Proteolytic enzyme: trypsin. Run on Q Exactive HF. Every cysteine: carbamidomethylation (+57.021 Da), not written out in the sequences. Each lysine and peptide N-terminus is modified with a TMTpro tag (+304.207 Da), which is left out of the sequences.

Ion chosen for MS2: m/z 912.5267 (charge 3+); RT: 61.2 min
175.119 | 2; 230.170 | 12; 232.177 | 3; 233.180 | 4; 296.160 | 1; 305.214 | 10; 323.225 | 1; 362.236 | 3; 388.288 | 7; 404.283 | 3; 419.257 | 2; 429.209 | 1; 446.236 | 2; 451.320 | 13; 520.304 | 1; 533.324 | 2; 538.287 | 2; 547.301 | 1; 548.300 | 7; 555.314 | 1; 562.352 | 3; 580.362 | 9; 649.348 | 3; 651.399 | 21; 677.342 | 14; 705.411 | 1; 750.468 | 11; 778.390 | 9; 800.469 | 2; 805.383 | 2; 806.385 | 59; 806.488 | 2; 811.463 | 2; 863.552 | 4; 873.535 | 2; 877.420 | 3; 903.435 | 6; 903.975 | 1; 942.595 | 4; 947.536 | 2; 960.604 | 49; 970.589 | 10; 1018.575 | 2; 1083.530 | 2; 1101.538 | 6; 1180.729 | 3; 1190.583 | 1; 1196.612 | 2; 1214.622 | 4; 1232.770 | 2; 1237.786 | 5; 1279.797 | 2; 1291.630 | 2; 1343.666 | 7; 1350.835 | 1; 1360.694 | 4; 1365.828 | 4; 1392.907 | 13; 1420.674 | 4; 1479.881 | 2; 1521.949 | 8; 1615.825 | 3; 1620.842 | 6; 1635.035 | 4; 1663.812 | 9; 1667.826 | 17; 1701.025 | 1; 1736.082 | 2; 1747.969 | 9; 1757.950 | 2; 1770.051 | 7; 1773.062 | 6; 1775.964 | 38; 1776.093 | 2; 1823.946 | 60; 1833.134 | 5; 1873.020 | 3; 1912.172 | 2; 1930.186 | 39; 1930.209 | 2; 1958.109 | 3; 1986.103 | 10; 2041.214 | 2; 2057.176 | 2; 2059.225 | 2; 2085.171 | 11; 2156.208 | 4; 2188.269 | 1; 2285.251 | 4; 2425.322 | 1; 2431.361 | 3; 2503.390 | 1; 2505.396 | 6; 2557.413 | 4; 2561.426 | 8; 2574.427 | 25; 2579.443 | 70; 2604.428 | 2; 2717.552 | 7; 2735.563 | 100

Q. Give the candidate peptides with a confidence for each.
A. GGEEEPPTIEKPLVAEK, 99%

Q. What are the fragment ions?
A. {"internal PPT": 296.160, "intact tag": 305.214, "b1": 362.236, "b2": 419.257, "y1": 451.320, "a3": 520.304, "internal PPTIE": 538.287, "b3": 548.300, "y2-18": 562.352, "y2": 580.362, "a4": 649.348, "y3": 651.399, "b4": 677.342, "y4": 750.468, "a5": 778.390, "b5": 806.385, "y5": 863.552, "internal PTIEK": 873.535, "b6": 903.435, "y6-18": 942.595, "y6": 960.604, "internal PPTIEK": 970.589, "b8-18": 1083.530, "b8": 1101.538, "b9-18": 1196.612, "b9": 1214.622, "b10": 1343.666, "y7": 1392.907, "y8": 1521.949, "y9": 1635.035, "y10": 1736.082, "a11": 1747.969, "b11-18": 1757.950, "b11": 1775.964, "y11": 1833.134, "b12": 1873.020, "y12-18": 1912.172, "y12": 1930.186, "a13": 1958.109, "b13": 1986.103, "y13-18": 2041.214, "a14": 2057.176, "y13": 2059.225, "b14": 2085.171, "b15": 2156.208, "y14": 2188.269, "b16": 2285.251, "p": 2735.563}

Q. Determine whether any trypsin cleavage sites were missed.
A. Zero.